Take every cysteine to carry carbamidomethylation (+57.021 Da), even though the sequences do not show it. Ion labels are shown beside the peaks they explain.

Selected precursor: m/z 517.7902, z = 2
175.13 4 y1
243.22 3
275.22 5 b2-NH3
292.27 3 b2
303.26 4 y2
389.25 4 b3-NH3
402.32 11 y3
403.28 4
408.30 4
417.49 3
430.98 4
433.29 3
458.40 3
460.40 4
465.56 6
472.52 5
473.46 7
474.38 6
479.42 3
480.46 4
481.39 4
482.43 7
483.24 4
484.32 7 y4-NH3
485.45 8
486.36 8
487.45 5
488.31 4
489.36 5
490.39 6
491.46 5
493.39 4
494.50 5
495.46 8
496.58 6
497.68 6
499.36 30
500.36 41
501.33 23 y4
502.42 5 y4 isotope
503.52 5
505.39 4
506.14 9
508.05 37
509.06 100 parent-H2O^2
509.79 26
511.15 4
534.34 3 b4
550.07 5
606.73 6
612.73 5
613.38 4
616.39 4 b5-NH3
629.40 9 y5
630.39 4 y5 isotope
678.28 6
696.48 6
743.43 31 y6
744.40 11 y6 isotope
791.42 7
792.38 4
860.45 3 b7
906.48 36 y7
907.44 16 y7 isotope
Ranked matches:
1. KYNQVVQR	almost certain, 99%
Theoretical neutral mass: 1033.5669 Da | Matched intensity: 45% | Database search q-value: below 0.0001 | Precursor neutral mass: 1033.566 Da

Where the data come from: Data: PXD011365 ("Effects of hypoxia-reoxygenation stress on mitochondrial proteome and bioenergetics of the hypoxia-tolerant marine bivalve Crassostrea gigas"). Derived from Magallana gigas. Digestion was done with trypsin. Fragments were measured at unit resolution, so match them within 0.5 m/z.